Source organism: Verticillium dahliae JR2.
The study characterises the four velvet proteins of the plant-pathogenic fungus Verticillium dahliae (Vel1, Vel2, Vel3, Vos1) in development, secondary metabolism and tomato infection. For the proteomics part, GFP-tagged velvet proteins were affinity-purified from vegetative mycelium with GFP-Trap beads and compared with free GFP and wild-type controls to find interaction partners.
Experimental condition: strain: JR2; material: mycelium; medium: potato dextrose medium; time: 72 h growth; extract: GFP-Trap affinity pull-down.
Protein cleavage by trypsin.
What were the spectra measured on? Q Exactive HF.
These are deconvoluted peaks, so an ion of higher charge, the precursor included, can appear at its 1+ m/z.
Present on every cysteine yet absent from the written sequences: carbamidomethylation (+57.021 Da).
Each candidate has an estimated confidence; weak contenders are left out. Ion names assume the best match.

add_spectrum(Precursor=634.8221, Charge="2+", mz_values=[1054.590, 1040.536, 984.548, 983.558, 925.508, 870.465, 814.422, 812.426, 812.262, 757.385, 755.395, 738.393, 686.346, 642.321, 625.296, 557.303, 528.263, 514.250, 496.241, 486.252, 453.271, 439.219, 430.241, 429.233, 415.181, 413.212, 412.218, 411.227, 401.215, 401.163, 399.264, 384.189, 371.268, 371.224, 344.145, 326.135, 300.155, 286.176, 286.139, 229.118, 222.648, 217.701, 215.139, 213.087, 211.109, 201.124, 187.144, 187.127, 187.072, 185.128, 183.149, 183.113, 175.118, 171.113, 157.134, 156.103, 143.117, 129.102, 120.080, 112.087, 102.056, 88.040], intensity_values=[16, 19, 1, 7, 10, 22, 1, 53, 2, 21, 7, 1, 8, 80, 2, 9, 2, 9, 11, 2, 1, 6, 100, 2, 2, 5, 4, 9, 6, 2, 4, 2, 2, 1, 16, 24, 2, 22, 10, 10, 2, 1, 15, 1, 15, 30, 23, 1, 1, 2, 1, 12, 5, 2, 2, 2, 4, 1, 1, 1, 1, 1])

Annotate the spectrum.
- y1 +R, 175.12
- y4 +PTG, 430.24
- y6 +PD, 642.32
- y8 +GI, 812.43
- y9 +I, 925.51
- y10 +D, 1040.54
- b2 +EV, 229.12
- b3 +D, 344.15
- b5 +IG, 514.25
- y4-NH3, 413.21
- y6-NH3, 625.30
- b2-H2O, 211.11
- b3-H2O, 326.14
- b4-H2O, 439.22
- b5-H2O, 496.24
- a1, 102.06
- a2, 201.12
- a5, 486.25
- IG-CO internal, 143.12
- IG internal, 171.11
- PD internal, 213.09
- DIG internal, 286.14
- immonium D, 88.04
- immonium R-NH3, 112.09

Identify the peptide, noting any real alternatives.
1. EVDIGIPDPTGR (high)

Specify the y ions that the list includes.
y1, y4, y6, y8, y9 and y10.

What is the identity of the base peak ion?
The ion y4 gives the peak at m/z 430.241; it corresponds to the last 4 residues (PTGR), charge 1+.

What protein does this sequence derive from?
Cell division control protein 48 (BJF96_g9658, A0A2J8CQ02), residues 381 to 392.

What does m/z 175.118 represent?
The m/z 175.118 peak is y1, meaning the last residue (R), charge 1+.